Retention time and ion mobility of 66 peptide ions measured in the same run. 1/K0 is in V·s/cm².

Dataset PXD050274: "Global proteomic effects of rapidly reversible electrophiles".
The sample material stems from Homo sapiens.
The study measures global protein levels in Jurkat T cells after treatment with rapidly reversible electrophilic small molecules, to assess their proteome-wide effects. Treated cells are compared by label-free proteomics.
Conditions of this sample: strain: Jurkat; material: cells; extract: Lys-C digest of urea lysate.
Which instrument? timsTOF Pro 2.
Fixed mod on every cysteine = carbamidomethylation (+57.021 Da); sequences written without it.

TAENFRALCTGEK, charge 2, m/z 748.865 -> 1/K0 1.001, RT 22.5 min
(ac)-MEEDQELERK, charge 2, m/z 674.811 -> 1/K0 0.961, RT 23.5 min
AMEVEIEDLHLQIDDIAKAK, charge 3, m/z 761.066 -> 1/K0 1.001, RT 39.8 min
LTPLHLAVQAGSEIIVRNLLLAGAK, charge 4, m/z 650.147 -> 1/K0 0.888, RT 50.6 min
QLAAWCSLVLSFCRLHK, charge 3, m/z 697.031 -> 1/K0 0.898, RT 44.2 min
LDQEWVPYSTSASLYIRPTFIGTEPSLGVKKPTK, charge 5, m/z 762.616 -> 1/K0 1.043, RT 40.0 min
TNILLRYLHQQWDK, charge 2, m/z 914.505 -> 1/K0 1.138, RT 37.1 min
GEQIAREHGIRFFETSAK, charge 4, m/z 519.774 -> 1/K0 0.853, RT 25.2 min
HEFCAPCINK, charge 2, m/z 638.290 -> 1/K0 0.907, RT 22.3 min
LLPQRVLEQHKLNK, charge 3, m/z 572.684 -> 1/K0 0.845, RT 22.3 min
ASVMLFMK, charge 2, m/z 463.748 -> 1/K0 0.795, RT 35.7 min
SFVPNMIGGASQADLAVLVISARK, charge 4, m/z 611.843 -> 1/K0 0.911, RT 45.8 min
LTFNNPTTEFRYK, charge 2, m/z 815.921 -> 1/K0 1.079, RT 30.8 min
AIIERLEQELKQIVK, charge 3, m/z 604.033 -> 1/K0 0.838, RT 44.7 min
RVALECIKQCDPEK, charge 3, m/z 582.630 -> 1/K0 0.830, RT 21.1 min
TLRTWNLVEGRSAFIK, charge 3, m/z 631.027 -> 1/K0 0.912, RT 32.5 min
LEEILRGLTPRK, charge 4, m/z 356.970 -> 1/K0 0.726, RT 27.9 min
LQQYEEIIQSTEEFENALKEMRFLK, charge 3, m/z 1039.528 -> 1/K0 1.081, RT 52.2 min
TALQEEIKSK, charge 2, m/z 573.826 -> 1/K0 0.914, RT 19.0 min
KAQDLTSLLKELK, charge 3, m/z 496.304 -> 1/K0 0.803, RT 36.2 min
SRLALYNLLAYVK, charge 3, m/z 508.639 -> 1/K0 0.797, RT 44.1 min
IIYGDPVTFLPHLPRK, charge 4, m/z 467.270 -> 1/K0 0.779, RT 37.7 min
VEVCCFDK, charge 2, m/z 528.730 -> 1/K0 0.839, RT 23.5 min
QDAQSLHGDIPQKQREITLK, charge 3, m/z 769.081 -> 1/K0 0.956, RT 22.1 min
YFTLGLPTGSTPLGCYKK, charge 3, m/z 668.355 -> 1/K0 0.901, RT 38.2 min
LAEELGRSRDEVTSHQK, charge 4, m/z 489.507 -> 1/K0 0.772, RT 18.2 min
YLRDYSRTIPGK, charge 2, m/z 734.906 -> 1/K0 1.003, RT 20.6 min
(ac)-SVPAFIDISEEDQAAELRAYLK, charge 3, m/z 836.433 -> 1/K0 1.069, RT 50.0 min
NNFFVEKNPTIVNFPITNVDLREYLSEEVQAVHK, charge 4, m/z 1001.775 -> 1/K0 1.154, RT 45.8 min
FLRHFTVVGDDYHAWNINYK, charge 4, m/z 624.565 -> 1/K0 0.924, RT 33.2 min
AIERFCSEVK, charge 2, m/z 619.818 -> 1/K0 0.952, RT 20.9 min
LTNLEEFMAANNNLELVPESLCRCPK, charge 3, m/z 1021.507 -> 1/K0 1.120, RT 44.5 min
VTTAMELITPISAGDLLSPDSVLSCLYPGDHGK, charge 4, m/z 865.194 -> 1/K0 1.071, RT 53.2 min
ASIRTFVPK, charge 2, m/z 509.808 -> 1/K0 0.883, RT 23.8 min
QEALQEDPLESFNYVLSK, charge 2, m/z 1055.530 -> 1/K0 1.184, RT 44.7 min
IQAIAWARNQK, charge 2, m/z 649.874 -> 1/K0 0.993, RT 24.7 min
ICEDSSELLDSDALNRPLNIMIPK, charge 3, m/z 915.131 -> 1/K0 1.043, RT 42.4 min
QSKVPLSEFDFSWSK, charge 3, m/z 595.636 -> 1/K0 0.841, RT 38.2 min
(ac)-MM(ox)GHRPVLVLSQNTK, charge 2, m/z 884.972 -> 1/K0 1.108, RT 27.6 min
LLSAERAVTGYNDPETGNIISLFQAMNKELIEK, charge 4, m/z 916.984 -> 1/K0 1.104, RT 49.7 min
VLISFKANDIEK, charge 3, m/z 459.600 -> 1/K0 0.795, RT 29.9 min
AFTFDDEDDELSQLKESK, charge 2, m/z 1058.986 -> 1/K0 1.184, RT 34.0 min
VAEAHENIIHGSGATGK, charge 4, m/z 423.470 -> 1/K0 0.801, RT 16.5 min
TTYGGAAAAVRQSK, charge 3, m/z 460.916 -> 1/K0 0.817, RT 17.5 min
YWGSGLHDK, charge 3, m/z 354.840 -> 1/K0 0.714, RT 20.7 min
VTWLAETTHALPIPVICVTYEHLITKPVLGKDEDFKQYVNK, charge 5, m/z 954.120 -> 1/K0 1.114, RT 45.3 min
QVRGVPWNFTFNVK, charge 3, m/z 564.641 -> 1/K0 0.850, RT 38.6 min
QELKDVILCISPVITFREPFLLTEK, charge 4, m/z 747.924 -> 1/K0 1.042, RT 49.1 min
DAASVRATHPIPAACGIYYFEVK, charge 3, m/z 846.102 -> 1/K0 1.016, RT 35.4 min
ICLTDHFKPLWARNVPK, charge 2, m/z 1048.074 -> 1/K0 1.195, RT 32.2 min
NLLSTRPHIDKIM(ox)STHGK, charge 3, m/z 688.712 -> 1/K0 0.946, RT 25.5 min
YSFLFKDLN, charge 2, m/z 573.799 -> 1/K0 0.895, RT 39.3 min
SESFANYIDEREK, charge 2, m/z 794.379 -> 1/K0 1.047, RT 27.7 min
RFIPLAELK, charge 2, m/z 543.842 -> 1/K0 0.920, RT 30.7 min
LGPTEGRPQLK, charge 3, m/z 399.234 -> 1/K0 0.755, RT 19.8 min
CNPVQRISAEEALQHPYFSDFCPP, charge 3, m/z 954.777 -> 1/K0 1.002, RT 39.9 min
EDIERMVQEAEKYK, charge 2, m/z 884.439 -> 1/K0 1.076, RT 32.9 min
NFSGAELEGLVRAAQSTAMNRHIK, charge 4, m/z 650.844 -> 1/K0 0.919, RT 39.0 min
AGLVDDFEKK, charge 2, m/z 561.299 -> 1/K0 0.897, RT 25.8 min
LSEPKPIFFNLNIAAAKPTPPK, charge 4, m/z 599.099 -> 1/K0 0.953, RT 37.8 min
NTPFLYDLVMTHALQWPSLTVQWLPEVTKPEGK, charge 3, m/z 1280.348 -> 1/K0 1.240, RT 55.7 min
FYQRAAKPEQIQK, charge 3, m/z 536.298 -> 1/K0 0.814, RT 16.5 min
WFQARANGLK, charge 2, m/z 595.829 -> 1/K0 0.920, RT 23.9 min
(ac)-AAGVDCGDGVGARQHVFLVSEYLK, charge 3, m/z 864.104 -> 1/K0 1.028, RT 38.3 min
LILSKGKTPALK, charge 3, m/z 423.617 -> 1/K0 0.795, RT 21.2 min
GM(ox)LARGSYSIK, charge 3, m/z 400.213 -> 1/K0 0.718, RT 19.3 min